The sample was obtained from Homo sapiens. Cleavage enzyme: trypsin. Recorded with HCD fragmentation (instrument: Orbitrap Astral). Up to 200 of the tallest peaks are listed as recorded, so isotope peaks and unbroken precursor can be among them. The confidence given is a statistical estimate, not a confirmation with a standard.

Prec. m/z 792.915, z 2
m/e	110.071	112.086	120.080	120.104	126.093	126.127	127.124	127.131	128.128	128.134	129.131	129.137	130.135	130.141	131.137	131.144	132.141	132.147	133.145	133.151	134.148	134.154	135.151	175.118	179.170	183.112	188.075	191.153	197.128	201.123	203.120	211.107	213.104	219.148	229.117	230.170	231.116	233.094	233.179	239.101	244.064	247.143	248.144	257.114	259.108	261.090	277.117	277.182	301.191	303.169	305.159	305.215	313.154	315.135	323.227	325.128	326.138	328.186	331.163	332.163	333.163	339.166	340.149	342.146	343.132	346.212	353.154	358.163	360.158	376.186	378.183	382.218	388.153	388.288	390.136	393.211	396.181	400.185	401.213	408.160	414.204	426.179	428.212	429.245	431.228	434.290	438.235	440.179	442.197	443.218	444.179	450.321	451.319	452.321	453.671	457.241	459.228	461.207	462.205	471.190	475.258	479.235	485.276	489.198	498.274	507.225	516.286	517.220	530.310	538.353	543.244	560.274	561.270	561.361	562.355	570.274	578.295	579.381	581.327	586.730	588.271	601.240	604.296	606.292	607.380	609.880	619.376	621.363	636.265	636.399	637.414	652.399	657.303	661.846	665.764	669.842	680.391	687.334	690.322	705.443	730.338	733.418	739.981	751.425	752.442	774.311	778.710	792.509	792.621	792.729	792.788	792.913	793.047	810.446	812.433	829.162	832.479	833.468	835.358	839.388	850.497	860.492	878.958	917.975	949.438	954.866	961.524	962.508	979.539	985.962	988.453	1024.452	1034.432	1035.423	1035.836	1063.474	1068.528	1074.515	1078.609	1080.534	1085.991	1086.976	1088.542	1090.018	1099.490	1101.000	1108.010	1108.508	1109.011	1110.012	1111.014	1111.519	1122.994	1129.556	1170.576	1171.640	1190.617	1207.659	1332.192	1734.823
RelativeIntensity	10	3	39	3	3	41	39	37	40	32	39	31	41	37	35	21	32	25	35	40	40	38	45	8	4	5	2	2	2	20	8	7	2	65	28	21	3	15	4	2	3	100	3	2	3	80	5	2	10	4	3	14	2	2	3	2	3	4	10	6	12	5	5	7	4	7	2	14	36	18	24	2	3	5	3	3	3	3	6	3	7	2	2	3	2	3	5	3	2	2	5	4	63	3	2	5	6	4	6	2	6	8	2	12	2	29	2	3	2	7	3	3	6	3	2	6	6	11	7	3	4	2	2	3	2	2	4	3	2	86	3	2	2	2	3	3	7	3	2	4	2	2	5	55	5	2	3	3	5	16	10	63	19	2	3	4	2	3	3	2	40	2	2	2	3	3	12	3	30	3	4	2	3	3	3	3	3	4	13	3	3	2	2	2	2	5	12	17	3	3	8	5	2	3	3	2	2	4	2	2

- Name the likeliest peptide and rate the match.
  1) FVMEVEVDGQK(tmtpro): 0.99

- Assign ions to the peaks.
  y1 at 451.32, y2 at 579.38, y3 at 636.40, y4 at 751.43, y5 at 850.50, y6 at 979.54, y7 at 1078.61, y8 at 1207.66, y9^2 at 669.84, b2 at 247.14, b3 at 378.18, b4 at 507.23, b5 at 606.29, b8 at 949.44, y1-17 at 434.29, y2-17 at 562.36, y3-17 at 619.38, y4-18 at 733.42, y5-18 at 832.48, y5-17 at 833.47, y6-18 at 961.52, y6-17 at 962.51, y8-17 at 1190.62, b9-18 at 988.45, a2 at 219.15, a4 at 479.24, precursor^2 at 792.91, int(EV-28) at 201.12, int(VM-28) at 203.12, int(EV-18) at 211.11, int(EV) at 229.12, int(VM) at 231.12, int(ME-28) at 233.09, int(ME) at 261.09, int(VEV) at 328.19, int(EVE-18) at 340.15, int(VME-18) at 342.15, int(EVE) at 358.16, int(VME) at 360.16, int(VDGQ) at 400.19, int(VMEV) at 459.23, int(MEVE) at 489.20, imm F at 120.08, whole tag at 305.22, reporter ion at 126.13, reporter ion at 127.12, reporter ion at 127.13, reporter ion at 128.13, reporter ion at 128.13, reporter ion at 129.13, reporter ion at 129.14, reporter ion at 130.14, reporter ion at 130.14, reporter ion at 131.14, reporter ion at 131.14, reporter ion at 132.14, reporter ion at 132.15, reporter ion at 133.15, reporter ion at 133.15, reporter ion at 134.15, reporter ion at 134.15, reporter ion at 135.15, b2 M+1 at 248.14, y1 M+1 at 452.32

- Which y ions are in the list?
  y1, y2, y3, y4, y5, y6, y7, y8 and y9.

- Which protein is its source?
  Spermatid perinuclear RNA-binding protein (STRBP, Q96SI9), residues 541 to 551 (not unique: other genes encoding it, 1).